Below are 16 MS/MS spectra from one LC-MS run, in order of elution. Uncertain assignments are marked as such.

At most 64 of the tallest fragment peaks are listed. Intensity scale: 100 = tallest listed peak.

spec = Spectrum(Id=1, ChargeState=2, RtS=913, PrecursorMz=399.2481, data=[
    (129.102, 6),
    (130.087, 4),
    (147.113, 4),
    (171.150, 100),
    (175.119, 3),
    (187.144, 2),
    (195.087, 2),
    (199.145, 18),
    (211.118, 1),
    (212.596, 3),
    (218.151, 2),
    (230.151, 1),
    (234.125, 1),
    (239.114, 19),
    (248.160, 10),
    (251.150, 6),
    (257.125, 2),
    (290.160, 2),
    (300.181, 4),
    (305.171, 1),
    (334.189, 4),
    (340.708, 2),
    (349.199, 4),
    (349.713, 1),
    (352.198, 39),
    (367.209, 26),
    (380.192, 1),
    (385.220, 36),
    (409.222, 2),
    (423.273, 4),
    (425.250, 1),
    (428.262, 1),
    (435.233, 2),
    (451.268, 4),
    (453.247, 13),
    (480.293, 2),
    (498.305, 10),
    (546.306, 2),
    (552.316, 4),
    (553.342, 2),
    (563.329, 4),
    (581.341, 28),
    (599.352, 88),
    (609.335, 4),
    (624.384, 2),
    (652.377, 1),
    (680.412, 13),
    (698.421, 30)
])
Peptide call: VVTLHTK (0.99)
Mods: none; Error: +1.2 ppm; Order not fixed by the main ion series: none
Assignments: 147.113: y(1)+ +K, 248.160: y(2)+ +T, 385.220: y(3)+ +H, 498.305: y(4)+ +L, 599.352: y(5)+ +T, 300.181: y(5)++, 698.421: y(6)+ +V, 349.713: y(6)++, 199.145: b(2)+ +VV, 129.102: y(1)-H2O+, 130.087: y(1)-NH3+, 230.151: y(2)-H2O+, 367.209: y(3)-H2O+, 480.293: y(4)-H2O+, 581.341: y(5)-H2O+, 680.412: y(6)-H2O+, 340.708: y(6)-H2O++, 171.150: a(2)+, 211.118: internal-HT-CO, 239.114: internal-HT, 251.150: internal-LH, 334.189: internal-TLH-H2O, 352.198: internal-TLH, 451.268: internal-VTLH, 453.247: internal-TLHT

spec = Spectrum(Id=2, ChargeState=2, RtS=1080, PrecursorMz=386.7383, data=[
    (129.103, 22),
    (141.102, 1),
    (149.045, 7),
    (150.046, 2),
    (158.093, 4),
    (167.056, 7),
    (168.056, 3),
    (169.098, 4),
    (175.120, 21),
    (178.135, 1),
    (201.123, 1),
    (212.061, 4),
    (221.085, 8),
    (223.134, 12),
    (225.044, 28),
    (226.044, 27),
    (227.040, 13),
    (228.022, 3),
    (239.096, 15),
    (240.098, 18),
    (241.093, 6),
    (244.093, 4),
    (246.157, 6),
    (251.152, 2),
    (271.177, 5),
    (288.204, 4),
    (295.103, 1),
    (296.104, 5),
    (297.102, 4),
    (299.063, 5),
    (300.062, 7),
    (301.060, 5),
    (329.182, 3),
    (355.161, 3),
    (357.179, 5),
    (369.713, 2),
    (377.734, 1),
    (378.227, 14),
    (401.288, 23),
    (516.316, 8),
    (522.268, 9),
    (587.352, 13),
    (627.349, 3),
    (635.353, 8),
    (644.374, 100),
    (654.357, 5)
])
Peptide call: KGADILR (0.95)
Mods: none; Error: +2.3 ppm; Order not fixed by the main ion series: none
Assignments: 175.120: y(1)+ +R, 288.204: y(2)+ +L, 401.288: y(3)+ +I, 516.316: y(4)+ +D, 587.352: y(5)+ +A, 644.374: y(6)+ +G, 158.093: y(1)-NH3+, 271.177: y(2)-NH3+, 627.349: y(6)-NH3+, 169.098: b(2)-NH3+, 355.161: b(4)-NH3+, 377.734: p-H2O++, 378.227: p-NH3++, 244.093: internal-GAD, 357.179: internal-GADI

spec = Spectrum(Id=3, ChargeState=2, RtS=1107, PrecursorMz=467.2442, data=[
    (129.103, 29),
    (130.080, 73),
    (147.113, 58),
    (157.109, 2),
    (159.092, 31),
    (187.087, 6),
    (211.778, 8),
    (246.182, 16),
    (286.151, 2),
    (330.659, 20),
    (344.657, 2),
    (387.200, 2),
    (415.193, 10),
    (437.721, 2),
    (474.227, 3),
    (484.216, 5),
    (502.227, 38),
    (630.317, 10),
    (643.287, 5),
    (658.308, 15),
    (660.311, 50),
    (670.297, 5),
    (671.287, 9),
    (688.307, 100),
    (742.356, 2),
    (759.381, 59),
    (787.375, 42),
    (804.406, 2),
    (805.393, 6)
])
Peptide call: REESWVK (0.99)
Mods: none; Error: +2.4 ppm; Order not fixed by the main ion series: R1-E2
Assignments: 147.113: y(1)+ +K, 246.182: y(2)+ +V, 286.151: b(2)+ +RE, 415.193: b(3)+ +E, 502.227: b(4)+ +S, 688.307: b(5)+ +W, 344.657: b(5)++, 787.375: b(6)+ +V, 129.103: y(1)-H2O+, 484.216: b(4)-H2O+, 670.297: b(5)-H2O+, 387.200: a(3)+, 660.311: a(5)+, 759.381: a(6)+, 159.092: imm(W)

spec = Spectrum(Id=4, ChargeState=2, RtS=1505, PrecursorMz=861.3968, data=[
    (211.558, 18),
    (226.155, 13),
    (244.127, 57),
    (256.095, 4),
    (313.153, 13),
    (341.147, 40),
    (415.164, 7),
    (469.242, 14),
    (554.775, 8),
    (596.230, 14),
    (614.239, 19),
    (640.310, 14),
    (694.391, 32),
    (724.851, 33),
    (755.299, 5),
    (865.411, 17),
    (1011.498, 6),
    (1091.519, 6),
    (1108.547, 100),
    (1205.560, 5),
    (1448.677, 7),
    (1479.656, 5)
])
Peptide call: GSEPGGEPGMEPKPQPQ (0.90)
Mods: none; Error: +3.7 ppm; Order not fixed by the main ion series: G1-E3, P4-E7, G9-E11, P12-K13, P14-Q15, P16-Q17
Assignments: 244.127: y(2)+ +PQ, 469.242: y(4)+ +PQ, 694.391: y(6)+ +PK, 1011.498: y(9)+ +GME, 1108.547: y(10)+ +P, 554.775: y(10)++, 1448.677: y(14)+, 724.851: y(14)++, 614.239: b(7)+, 1091.519: y(10)-NH3+, 256.095: b(3)-H2O+, 596.230: b(7)-H2O+, 226.155: internal-PK, 341.147: internal-EPGG, 415.164: internal-EPGM, 640.310: internal-PGMEPK

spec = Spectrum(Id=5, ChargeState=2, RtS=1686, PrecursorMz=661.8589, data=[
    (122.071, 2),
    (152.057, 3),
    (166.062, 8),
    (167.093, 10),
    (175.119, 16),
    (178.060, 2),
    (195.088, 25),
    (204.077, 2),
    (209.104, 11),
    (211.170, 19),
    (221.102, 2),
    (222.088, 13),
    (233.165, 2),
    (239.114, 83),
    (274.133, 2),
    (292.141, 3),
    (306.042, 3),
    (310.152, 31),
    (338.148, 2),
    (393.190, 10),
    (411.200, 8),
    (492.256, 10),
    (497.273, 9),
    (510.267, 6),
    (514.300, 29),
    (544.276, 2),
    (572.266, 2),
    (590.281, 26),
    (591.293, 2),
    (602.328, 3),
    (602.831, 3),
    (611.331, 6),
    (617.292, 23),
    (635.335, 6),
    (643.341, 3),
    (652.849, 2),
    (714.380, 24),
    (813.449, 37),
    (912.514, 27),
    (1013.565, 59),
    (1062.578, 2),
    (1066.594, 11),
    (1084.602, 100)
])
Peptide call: THATVVAEPLER (0.99)
Mods: none; Error: +3.2 ppm; Order not fixed by the main ion series: P9-E11
Assignments: 175.119: y(1)+ +R, 514.300: y(4)+ +PLE, 643.341: y(5)+ +E, 714.380: y(6)+ +A, 813.449: y(7)+ +V, 912.514: y(8)+ +V, 1013.565: y(9)+ +T, 1084.602: y(10)+ +A, 611.331: y(11)++ +H, 239.114: b(2)+ +TH, 310.152: b(3)+ +A, 411.200: b(4)+ +T, 510.267: b(5)+ +V, 497.273: y(4)-NH3+, 1066.594: y(10)-H2O+, 602.328: y(11)-H2O++, 221.102: b(2)-H2O+, 292.141: b(3)-H2O+, 393.190: b(4)-H2O+, 492.256: b(5)-H2O+, 652.849: p-H2O++, 209.104: internal-HA, 602.831: y(11)-H2O++ iso1

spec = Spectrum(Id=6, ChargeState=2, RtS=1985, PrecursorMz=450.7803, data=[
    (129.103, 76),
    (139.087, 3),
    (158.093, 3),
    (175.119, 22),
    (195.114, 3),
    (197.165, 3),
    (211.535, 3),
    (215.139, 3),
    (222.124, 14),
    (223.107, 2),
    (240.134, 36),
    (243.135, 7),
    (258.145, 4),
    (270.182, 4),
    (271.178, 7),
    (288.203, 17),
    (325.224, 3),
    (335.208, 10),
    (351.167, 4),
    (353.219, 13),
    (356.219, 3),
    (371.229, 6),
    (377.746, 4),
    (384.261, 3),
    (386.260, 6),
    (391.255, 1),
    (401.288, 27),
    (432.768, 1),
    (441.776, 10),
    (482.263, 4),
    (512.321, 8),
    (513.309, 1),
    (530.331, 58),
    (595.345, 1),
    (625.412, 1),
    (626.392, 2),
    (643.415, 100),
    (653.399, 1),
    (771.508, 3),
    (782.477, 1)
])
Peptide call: EKLEILR (0.99)
Mods: none; Error: +2.3 ppm; Order not fixed by the main ion series: none
Assignments: 175.119: y(1)+ +R, 288.203: y(2)+ +L, 401.288: y(3)+ +I, 530.331: y(4)+ +E, 643.415: y(5)+ +L, 771.508: y(6)+ +K, 386.260: y(6)++, 258.145: b(2)+ +EK, 371.229: b(3)+ +L, 158.093: y(1)-NH3+, 271.178: y(2)-NH3+, 384.261: y(3)-NH3+, 512.321: y(4)-H2O+, 513.309: y(4)-NH3+, 626.392: y(5)-NH3+, 377.746: y(6)-NH3++, 240.134: b(2)-H2O+, 353.219: b(3)-H2O+, 482.263: b(4)-H2O+, 595.345: b(5)-H2O+, 441.776: p-H2O++, 215.139: internal-LE-CO, 243.135: internal-LE, 356.219: internal-LEI

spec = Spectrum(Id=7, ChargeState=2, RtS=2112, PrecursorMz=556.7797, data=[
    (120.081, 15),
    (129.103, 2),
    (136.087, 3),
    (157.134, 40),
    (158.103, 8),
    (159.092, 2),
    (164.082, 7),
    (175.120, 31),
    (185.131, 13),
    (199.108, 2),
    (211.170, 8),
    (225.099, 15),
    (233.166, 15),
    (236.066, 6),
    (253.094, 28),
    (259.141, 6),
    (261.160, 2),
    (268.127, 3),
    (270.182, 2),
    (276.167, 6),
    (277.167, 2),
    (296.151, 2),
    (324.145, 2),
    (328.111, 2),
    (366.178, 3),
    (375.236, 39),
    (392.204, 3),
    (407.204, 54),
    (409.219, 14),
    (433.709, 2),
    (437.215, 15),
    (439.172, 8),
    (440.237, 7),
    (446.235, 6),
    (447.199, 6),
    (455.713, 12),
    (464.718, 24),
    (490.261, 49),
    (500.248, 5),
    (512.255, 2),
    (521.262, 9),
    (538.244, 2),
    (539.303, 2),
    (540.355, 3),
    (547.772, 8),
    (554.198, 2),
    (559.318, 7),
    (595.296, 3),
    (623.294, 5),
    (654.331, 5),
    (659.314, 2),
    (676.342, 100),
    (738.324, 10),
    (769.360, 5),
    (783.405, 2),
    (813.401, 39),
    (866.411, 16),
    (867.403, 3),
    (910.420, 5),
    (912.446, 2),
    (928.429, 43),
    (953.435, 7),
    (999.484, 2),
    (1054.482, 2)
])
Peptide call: ALDHWDVTR (0.99)
Mods: none; Error: +3.4 ppm; Order not fixed by the main ion series: none
Assignments: 175.120: y(1)+ +R, 276.167: y(2)+ +T, 375.236: y(3)+ +V, 490.261: y(4)+ +D, 676.342: y(5)+ +W, 813.401: y(6)+ +H, 407.204: y(6)++, 928.429: y(7)+ +D, 464.718: y(7)++, 521.262: y(8)++ +L, 185.131: b(2)+ +AL, 437.215: b(4)+ +DH, 623.294: b(5)+ +W, 738.324: b(6)+ +D, 259.141: y(2)-NH3+, 659.314: y(5)-NH3+, 910.420: y(7)-H2O+, 455.713: y(7)-H2O++, 512.255: y(8)-H2O++, 157.134: a(2)+, 409.219: a(4)+, 595.296: a(5)+, 547.772: p-H2O++, 225.099: internal-DH-CO, 253.094: internal-DH, 296.151: internal-HW-CO, 324.145: internal-HW, 366.178: internal-LDH, 439.172: internal-DHW, 538.244: internal-HWDV, 554.198: internal-DHWD, 159.092: imm(W)

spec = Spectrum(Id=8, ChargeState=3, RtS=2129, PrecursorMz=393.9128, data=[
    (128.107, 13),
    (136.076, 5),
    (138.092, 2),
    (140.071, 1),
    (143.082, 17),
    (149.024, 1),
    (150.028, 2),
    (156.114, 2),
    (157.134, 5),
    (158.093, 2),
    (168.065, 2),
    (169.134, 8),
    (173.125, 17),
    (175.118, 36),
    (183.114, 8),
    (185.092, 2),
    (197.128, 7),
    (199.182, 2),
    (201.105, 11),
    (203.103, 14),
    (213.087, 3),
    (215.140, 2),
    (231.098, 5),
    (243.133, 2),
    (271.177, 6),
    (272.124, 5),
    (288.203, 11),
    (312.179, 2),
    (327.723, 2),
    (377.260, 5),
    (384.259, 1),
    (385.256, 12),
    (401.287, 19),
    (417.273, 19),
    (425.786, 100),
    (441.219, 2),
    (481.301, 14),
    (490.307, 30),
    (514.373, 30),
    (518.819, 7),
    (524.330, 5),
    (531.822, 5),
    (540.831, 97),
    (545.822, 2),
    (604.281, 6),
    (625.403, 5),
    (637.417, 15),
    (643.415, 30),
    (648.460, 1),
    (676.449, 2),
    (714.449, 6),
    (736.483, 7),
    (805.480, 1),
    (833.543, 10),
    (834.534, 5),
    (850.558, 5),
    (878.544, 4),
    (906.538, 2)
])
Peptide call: VTEPVLRPIR (0.99)
Mods: none; Error: +2.6 ppm; Order not fixed by the main ion series: none
Assignments: 175.118: y(1)+ +R, 288.203: y(2)+ +I, 385.256: y(3)+ +P, 271.177: y(4)++ +R, 327.723: y(5)++ +L, 377.260: y(6)++ +V, 850.558: y(7)+ +P, 425.786: y(7)++, 490.307: y(8)++ +E, 540.831: y(9)++ +T, 158.093: y(1)-NH3+, 524.330: y(4)-NH3+, 637.417: y(5)-NH3+, 736.483: y(6)-NH3+, 833.543: y(7)-NH3+, 417.273: y(7)-NH3++, 481.301: y(8)-H2O++, 531.822: y(9)-H2O++, 183.114: b(2)-H2O+, 173.125: a(2)+, 169.134: internal-PV-CO, 197.128: internal-PV, 203.103: internal-TE-CO, 213.087: internal-TE-H2O, 231.098: internal-TE, 676.449: internal-PVLRPI

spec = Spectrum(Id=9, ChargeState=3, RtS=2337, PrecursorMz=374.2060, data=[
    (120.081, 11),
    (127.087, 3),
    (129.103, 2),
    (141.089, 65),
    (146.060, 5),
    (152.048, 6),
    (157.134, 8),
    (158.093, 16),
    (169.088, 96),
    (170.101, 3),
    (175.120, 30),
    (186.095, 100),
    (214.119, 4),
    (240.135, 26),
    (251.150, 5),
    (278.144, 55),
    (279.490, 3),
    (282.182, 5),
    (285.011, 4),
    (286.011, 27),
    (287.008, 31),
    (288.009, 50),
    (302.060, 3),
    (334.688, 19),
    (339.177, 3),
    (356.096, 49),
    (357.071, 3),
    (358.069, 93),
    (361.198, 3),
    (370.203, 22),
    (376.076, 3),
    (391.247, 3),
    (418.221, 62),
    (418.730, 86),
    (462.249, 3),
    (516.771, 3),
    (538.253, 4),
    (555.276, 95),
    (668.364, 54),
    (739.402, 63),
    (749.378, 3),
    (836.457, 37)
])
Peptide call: ANVPALHGWR (0.99)
Mods: none; Error: +2.1 ppm; Order not fixed by the main ion series: A1-V3
Assignments: 175.120: y(1)+ +R, 361.198: y(2)+ +W, 418.221: y(3)+ +G, 555.276: y(4)+ +H, 278.144: y(4)++, 668.364: y(5)+ +L, 334.688: y(5)++, 739.402: y(6)+ +A, 370.203: y(6)++, 836.457: y(7)+ +P, 418.730: y(7)++, 279.490: y(7)+++, 538.253: y(4)-NH3+, 516.771: y(9)-NH3++, 158.093: a(2)+, 214.119: internal-NV, 251.150: internal-LH, 282.182: internal-PAL

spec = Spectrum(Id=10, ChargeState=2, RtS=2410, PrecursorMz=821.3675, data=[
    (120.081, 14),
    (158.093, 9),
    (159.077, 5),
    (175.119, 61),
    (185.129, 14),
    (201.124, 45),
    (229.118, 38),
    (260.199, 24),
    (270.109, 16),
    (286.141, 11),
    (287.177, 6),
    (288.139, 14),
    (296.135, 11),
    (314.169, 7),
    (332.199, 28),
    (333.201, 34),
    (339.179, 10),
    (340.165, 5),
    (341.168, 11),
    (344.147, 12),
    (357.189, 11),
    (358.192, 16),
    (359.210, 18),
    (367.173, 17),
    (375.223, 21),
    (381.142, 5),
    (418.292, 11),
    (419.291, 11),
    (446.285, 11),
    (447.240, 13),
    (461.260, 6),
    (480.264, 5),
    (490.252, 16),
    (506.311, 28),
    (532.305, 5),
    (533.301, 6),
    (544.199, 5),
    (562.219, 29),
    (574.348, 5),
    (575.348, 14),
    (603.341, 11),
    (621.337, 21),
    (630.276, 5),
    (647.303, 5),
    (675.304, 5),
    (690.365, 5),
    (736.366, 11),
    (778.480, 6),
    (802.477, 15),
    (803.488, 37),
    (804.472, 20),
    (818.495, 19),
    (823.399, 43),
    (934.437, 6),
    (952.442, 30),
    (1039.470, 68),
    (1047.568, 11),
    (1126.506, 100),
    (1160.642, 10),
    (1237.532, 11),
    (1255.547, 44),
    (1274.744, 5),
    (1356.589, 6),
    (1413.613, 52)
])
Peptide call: VEGTESSESDDFALR (0.99)
Mods: none; Error: +2.4 ppm; Order not fixed by the main ion series: V1-E2, F12-L14
Assignments: 175.119: y(1)+ +R, 506.311: y(4)+ +FAL, 621.337: y(5)+ +D, 736.366: y(6)+ +D, 823.399: y(7)+ +S, 952.442: y(8)+ +E, 1039.470: y(9)+ +S, 1126.506: y(10)+ +S, 1255.547: y(11)+ +E, 1356.589: y(12)+ +T, 1413.613: y(13)+ +G, 229.118: b(2)+ +VE, 286.141: b(3)+ +G, 158.093: y(1)-NH3+, 934.437: y(8)-H2O+, 1237.532: y(11)-H2O+, 201.124: a(2)+, 159.077: internal-GT, 185.129: internal-AL, 332.199: internal-FAL, 120.081: imm(F)

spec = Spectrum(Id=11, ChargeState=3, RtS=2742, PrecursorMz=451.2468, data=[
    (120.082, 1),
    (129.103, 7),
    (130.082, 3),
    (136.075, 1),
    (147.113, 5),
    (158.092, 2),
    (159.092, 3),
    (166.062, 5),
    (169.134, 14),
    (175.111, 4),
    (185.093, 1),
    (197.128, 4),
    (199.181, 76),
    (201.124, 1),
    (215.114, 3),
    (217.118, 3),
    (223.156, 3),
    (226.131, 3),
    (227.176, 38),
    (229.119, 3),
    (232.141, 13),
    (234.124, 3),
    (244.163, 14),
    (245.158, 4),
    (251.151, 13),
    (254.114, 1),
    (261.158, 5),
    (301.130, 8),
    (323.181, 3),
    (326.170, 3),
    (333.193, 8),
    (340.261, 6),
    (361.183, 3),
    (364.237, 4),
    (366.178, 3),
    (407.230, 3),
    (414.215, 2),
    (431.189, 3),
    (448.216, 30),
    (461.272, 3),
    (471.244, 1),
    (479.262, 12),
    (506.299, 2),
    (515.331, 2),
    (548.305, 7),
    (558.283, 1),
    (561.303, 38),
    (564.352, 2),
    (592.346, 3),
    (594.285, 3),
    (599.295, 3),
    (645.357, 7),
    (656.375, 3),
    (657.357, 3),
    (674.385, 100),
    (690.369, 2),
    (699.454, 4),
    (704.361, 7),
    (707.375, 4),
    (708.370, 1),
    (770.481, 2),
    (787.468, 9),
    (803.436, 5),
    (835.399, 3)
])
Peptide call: IHIDIDPSSINK (0.90)
Mods: none; Error: +3.1 ppm; Order not fixed by the main ion series: I1-H2, S9-I10
Assignments: 147.113: y(1)+ +K, 261.158: y(2)+ +N, 461.272: y(4)+ +SI, 548.305: y(5)+ +S, 645.357: y(6)+ +P, 323.181: y(6)++, 251.151: b(2)+ +IH, 364.237: b(3)+ +I, 479.262: b(4)+ +D, 592.346: b(5)+ +I, 707.375: b(6)+ +D, 129.103: y(1)-H2O+, 223.156: a(2)+, 564.352: a(5)+
Probable second peptide in the scan: LILLSEGR (2+, m/z 450.78): 227.176: b(2)+, 232.141: y(2)+, 340.261: b(3)+, 361.183: y(3)+, 448.216: y(4)+, 561.303: y(5)+, 674.385: y(6)+, 787.468: y(7)+

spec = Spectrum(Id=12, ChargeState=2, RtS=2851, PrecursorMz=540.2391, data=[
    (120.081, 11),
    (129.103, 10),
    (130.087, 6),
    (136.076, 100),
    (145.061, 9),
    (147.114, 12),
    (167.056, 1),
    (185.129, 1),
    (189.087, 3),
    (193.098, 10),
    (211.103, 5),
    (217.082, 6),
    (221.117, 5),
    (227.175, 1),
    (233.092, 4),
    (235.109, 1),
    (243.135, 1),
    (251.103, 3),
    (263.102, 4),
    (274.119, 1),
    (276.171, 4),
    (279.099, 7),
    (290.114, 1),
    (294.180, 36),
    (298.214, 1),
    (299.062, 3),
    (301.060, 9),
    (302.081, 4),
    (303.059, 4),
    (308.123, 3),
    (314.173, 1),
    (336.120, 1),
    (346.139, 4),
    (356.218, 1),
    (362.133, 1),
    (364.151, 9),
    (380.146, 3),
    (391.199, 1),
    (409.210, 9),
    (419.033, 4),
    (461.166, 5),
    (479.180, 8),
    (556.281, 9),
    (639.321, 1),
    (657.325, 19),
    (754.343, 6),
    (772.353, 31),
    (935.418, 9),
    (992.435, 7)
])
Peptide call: SGYDTFDFK (0.99)
Mods: none; Error: +2.7 ppm; Order not fixed by the main ion series: none
Assignments: 147.114: y(1)+ +K, 294.180: y(2)+ +F, 409.210: y(3)+ +D, 556.281: y(4)+ +F, 657.325: y(5)+ +T, 772.353: y(6)+ +D, 935.418: y(7)+ +Y, 992.435: y(8)+ +G, 145.061: b(2)+ +SG, 308.123: b(3)+ +Y, 129.103: y(1)-H2O+, 130.087: y(1)-NH3+, 276.171: y(2)-H2O+, 391.199: y(3)-H2O+, 639.321: y(5)-H2O+, 754.343: y(6)-H2O+, 290.114: b(3)-H2O+, 189.087: internal-DT-CO, 217.082: internal-DT, 235.109: internal-FD-CO, 251.103: internal-YD-CO, 263.102: internal-FD, 279.099: internal-YD, 336.120: internal-GYD, 346.139: internal-DTF-H2O, 362.133: internal-YDT-H2O, 364.151: internal-DTF, 380.146: internal-YDT, 479.180: internal-DTFD, 120.081: imm(F), 136.076: imm(Y)

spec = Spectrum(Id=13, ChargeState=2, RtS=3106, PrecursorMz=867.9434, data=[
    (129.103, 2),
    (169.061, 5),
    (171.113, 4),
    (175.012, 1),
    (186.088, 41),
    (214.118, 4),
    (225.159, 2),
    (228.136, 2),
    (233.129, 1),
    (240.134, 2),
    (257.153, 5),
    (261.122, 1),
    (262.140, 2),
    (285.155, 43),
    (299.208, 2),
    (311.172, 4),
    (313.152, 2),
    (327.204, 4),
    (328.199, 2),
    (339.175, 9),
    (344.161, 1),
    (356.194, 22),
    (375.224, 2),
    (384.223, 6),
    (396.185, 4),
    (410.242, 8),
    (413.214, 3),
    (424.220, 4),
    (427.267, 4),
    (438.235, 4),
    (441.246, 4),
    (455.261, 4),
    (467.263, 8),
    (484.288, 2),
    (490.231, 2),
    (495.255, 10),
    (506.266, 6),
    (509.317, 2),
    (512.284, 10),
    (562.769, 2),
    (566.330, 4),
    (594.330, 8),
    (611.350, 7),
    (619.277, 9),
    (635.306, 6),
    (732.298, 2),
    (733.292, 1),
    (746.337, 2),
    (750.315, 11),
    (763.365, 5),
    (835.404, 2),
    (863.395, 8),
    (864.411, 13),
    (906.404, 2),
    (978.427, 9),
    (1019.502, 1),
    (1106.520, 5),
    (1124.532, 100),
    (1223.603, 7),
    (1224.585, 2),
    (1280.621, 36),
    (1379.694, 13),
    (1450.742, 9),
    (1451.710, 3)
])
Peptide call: ANVAVGVPYTQEMIDK (0.99)
Mods: none; Error: +3.7 ppm; Order not fixed by the main ion series: A1-N2, P8-Y9, D15-K16
Assignments: 262.140: y(2)+ +DK, 375.224: y(3)+ +I, 506.266: y(4)+ +M, 635.306: y(5)+ +E, 763.365: y(6)+ +Q, 864.411: y(7)+ +T, 1124.532: y(9)+ +PY, 562.769: y(9)++, 1223.603: y(10)+ +V, 1280.621: y(11)+ +G, 1379.694: y(12)+ +V, 1450.742: y(13)+ +A, 186.088: b(2)+ +AN, 285.155: b(3)+ +V, 356.194: b(4)+ +A, 455.261: b(5)+ +V, 512.284: b(6)+ +G, 611.350: b(7)+ +V, 129.103: y(1)-H2O+, 746.337: y(6)-NH3+, 1106.520: y(9)-H2O+, 169.061: b(2)-NH3+, 438.235: b(5)-NH3+, 495.255: b(6)-NH3+, 594.330: b(7)-NH3+, 328.199: a(4)+, 427.267: a(5)+, 484.288: a(6)+, 171.113: internal-VA, 214.118: internal-NV, 228.136: internal-AVG, 233.129: internal-PY-CO, 261.122: internal-PY, 327.204: internal-VAVG, 384.223: internal-NVAV, 490.231: internal-PYTQ, 619.277: internal-PYTQE, 750.315: internal-PYTQEM

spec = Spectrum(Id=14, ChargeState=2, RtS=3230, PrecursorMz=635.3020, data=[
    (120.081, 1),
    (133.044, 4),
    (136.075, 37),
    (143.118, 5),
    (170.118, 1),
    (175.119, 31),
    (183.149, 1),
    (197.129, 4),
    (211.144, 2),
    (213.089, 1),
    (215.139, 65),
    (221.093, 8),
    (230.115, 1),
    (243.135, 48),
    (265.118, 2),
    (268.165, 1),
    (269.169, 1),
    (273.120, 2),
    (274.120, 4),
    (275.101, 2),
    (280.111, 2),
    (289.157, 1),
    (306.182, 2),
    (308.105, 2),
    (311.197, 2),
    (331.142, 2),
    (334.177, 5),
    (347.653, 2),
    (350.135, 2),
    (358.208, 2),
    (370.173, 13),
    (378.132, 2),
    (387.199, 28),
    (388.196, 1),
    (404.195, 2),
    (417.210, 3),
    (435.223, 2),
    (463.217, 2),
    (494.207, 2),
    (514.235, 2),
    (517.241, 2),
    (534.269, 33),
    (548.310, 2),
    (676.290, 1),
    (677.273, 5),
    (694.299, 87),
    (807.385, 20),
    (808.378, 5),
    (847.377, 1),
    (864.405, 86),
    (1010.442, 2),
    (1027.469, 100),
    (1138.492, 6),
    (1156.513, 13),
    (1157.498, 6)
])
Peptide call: LEYGIC(cam)FPDR (0.99)
Mods: carbamidomethylation on C6; Error: +2.7 ppm; Order not fixed by the main ion series: P8-D9
Assignments: 175.119: y(1)+ +R, 387.199: y(3)+ +PD, 534.269: y(4)+ +F, 694.299: y(5)+ +C(cam), 347.653: y(5)++, 807.385: y(6)+ +I, 404.195: y(6)++, 864.405: y(7)+ +G, 1027.469: y(8)+ +Y, 514.235: y(8)++, 1156.513: y(9)+ +E, 243.135: b(2)+ +LE, 463.217: b(4)+ +YG, 273.120: y(2)-NH3+, 370.173: y(3)-NH3+, 517.241: y(4)-NH3+, 676.290: y(5)-H2O+, 677.273: y(5)-NH3+, 847.377: y(7)-NH3+, 1010.442: y(8)-NH3+, 1138.492: y(9)-H2O+, 215.139: a(2)+, 435.223: a(4)+, 213.089: internal-PD, 221.093: internal-YG, 274.120: internal-IC(cam), 280.111: internal-C(cam)F-CO, 308.105: internal-C(cam)F, 331.142: internal-GIC(cam), 334.177: internal-YGI, 350.135: internal-EYG, 494.207: internal-YGIC(cam), 120.081: imm(F), 133.044: imm(C(cam)), 136.075: imm(Y)

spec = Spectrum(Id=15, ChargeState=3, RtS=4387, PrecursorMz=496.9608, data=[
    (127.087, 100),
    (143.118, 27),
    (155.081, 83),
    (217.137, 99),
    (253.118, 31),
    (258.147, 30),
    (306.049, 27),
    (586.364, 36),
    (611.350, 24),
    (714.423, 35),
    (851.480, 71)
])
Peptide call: GPISAVLHQLAGGLR (0.90)
Mods: none; Error: +2.2 ppm; Order not fixed by the main ion series: G1-P2, S4-L7, L10-R15
Assignments: 586.364: y(6)+, 714.423: y(7)+ +Q, 851.480: y(8)+ +H, 611.350: y(12)++, 155.081: b(2)+ +GP, 127.087: a(2)+

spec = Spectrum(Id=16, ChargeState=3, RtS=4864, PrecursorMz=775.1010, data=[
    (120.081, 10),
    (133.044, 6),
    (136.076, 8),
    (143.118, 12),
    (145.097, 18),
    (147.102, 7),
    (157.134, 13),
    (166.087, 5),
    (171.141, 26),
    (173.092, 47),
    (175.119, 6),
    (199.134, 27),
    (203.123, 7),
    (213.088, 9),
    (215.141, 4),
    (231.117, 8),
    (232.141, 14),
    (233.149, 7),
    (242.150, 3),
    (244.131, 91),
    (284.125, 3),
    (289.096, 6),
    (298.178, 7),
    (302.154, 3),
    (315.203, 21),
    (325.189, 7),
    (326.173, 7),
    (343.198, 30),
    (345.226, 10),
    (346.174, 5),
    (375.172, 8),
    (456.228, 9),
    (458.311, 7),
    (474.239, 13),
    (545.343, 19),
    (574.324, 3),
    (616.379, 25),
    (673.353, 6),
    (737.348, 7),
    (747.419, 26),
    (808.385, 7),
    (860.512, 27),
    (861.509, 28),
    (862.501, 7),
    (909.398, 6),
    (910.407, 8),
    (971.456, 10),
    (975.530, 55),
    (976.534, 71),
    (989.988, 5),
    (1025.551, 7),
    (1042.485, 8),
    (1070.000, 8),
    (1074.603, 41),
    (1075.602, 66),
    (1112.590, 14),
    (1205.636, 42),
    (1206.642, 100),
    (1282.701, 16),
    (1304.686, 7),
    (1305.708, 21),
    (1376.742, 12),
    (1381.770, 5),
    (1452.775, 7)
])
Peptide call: VVAPDLYIAVGISGAIQHLAGMK (0.60); or none of these (0.40)
Assignments: 1025.551: y(10)+, 1112.590: y(11)+ +S, 1282.701: y(13)+ +GI, 1381.770: y(14)+ +V, 1452.775: y(15)+ +A, 136.076: imm(Y)

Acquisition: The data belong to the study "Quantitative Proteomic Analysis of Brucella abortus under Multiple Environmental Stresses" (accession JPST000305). The analysed material came from Brucella abortus. Conditions of this sample: strain: 104-M; material: cells. Peptides were produced with trypsin as the protease. Measurements were performed with Q Exactive as the instrument.